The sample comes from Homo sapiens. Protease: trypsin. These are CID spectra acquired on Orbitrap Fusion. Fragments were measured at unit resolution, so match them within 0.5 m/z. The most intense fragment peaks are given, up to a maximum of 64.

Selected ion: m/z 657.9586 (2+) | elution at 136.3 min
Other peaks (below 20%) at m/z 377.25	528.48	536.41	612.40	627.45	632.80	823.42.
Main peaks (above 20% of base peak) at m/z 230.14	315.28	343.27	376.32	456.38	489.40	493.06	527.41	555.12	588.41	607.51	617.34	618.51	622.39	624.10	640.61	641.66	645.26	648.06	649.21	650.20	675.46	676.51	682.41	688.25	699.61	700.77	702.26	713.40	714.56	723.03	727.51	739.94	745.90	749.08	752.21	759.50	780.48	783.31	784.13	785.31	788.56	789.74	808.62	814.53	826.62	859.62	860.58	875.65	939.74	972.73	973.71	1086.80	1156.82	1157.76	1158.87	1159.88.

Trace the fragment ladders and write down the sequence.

The neutral mass of the precursor (m/z 657.9586, 2+) is 1313.903 Da.

Beginning at water plus a proton (19.018), read the y ions from the C-terminus:
y1 376.32: +357.30 = K(+229.16)
y2 489.40: +113.08 = L/I
y3 588.41: +99.01 = V
y4 675.46: +87.05 = S
y5 788.56: +113.10 = L/I
y6 859.62: +71.06 = A
y7 972.73: +113.11 = L/I
The gap from the last y ion to the whole peptide (MH+) is 342.18, which corresponds to L/I with the terminal +229.16

The b ions, taken from the N-terminus, build up from a proton (1.007):
b1 343.27: +342.26 = L/I with the terminal +229.16
b2 456.38: +113.11 = L/I
b3 527.41: +71.03 = A
b4 640.61: +113.20 = L/I
b5 727.51: +86.90 = S
b6 826.62: +99.11 = V
b7 939.74: +113.12 = L/I
MH+ - H2O - last b ion: 357.16 = K(+229.16)

The peptide [TMT6plex]-LIAISVLK[TMT6plex] is the match, with a theoretical mass of 1313.905 Da. These steps cannot tell L from I.

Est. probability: 99%
Peak assignments: 315.28 a1+, 343.27 b1+, 376.32 y1+, 456.38 b2+, 489.40 y2+, 527.41 b3+, 528.48 b3+ iso1, 588.41 y3+, 622.39 b4-H2O+, 640.61 b4+, 649.21 precursor-H2O++, 675.46 y4+, 676.51 y4+ iso1, 727.51 b5+, 788.56 y5+, 789.74 y5+ iso1, 808.62 b6-H2O+, 826.62 b6+, 859.62 y6+, 860.58 y6+ iso1, 939.74 b7+, 972.73 y7+, 973.71 y7+ iso1